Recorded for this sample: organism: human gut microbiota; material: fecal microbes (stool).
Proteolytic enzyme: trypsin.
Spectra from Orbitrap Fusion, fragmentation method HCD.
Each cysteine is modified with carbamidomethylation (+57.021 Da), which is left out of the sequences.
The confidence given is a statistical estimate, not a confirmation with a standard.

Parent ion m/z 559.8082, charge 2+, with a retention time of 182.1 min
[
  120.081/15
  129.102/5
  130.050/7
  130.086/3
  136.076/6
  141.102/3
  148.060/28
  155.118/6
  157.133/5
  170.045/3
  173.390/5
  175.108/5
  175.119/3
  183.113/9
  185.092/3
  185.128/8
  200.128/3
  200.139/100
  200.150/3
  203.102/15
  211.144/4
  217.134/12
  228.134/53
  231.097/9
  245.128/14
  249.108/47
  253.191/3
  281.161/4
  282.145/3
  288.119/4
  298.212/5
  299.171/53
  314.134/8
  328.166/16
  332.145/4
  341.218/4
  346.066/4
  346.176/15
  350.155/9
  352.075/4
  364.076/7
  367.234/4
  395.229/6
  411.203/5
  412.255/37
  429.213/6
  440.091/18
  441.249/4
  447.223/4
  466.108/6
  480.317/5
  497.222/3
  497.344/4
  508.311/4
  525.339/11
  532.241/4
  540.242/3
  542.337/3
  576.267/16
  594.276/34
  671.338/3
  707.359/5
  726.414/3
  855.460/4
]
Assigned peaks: 148.060: y1 +E; 249.108: y2 +T; 350.155: y3 +T; 497.222: y4 +F; 594.276: y5 +P; 707.359: y6 +L; 228.134: b2 +NI; 299.171: b3 +A; 412.255: b4 +L; 525.339: b5 +L; 130.050: y1-H2O; 231.097: y2-H2O; 332.145: y3-H2O; 576.267: y5-H2O; 281.161: b3-H2O; 282.145: b3-NH3; 395.229: b4-NH3; 508.311: b5-NH3; 200.139: a2; 497.344: a5; 157.133: IA-CO internal; 175.108: TT-CO internal; 185.092: TT-H2O internal; 185.128: IA internal; 203.102: TT internal; 211.144: LP internal; 217.134: PF-CO internal; 245.128: PF internal; 298.212: IAL internal; 328.166: PFT-H2O internal; 346.176: PFT internal; 447.223: PFTT internal; 120.081: immonium F
Possible sequences:
* NIALLPFTTE [confident, 99%]
Mods: none
Calculated monoisotopic mass: 1117.6019 Da
Bonds covered: 8 of 9
Measured neutral mass: 1117.602 Da